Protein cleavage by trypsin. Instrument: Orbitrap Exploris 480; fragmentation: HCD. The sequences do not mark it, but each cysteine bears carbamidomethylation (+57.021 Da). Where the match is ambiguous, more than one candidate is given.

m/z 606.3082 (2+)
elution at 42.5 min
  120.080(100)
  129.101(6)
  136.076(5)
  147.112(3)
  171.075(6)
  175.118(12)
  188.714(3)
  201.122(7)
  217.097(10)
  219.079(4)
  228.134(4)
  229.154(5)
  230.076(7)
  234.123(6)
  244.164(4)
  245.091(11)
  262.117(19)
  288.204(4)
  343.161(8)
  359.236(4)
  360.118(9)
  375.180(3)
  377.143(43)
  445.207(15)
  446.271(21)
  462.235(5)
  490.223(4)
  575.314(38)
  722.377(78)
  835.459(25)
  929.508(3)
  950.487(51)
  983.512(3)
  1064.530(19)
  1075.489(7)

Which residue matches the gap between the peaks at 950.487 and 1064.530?
A difference of 114.043 is observed; it matches asparagine (N), residue mass 114.043.

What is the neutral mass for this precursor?
1210.602 Da, calculated as (m/z − 1.00728) × 2.

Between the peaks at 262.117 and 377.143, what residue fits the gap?
The gap is 115.026, which matches aspartate (D), residue mass 115.027.

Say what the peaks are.
120.080 = immonium F, 175.118 = y1, 230.076 = int. ND, 234.123 = a2, 245.091 = b2-NH3, 262.117 = b2, 288.204 = y2, 343.161 = int. NDL, 359.236 = y3, 360.118 = b3-NH3, 377.143 = b3, 446.271 = y4, 462.235 = a4, 490.223 = b4, 575.314 = y5, 722.377 = y6, 835.459 = y7, 950.487 = y8, 1064.530 = y9

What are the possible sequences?
FNDLFESALR (99%)

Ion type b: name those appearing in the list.
b2, b3 and b4.